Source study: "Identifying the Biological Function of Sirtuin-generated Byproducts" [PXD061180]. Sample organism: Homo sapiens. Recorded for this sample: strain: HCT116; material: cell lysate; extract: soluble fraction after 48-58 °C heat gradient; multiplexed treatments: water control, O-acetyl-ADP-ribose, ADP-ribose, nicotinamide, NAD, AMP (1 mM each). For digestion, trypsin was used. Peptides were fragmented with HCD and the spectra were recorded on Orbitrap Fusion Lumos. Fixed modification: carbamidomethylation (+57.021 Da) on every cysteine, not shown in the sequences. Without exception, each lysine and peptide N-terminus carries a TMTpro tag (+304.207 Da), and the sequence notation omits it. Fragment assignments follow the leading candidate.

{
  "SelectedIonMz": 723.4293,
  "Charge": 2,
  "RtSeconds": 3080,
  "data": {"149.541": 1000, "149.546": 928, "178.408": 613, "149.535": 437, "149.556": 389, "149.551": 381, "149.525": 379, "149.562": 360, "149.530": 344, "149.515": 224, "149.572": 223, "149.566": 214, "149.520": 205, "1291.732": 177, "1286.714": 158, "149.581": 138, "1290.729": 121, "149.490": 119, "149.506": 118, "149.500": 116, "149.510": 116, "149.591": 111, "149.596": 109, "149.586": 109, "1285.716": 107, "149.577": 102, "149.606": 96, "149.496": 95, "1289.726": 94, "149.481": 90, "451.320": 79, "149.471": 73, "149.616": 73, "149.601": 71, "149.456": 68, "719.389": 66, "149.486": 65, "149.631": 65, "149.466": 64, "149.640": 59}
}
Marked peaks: {"y1": 451.320, "b4": 719.389}
Best hit: DALDYLK
Match probability: 0.90
Other candidates: -
Mods: only the fixed ones
Elemental formula: C54[13C]14H110N10[15N]4O19
Theoretical neutral mass: 1444.8423 Da
Precursor error: +1.2 ppm
Cleavages seen: 2 of 6
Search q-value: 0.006
Precursor neutral mass: 1444.844 Da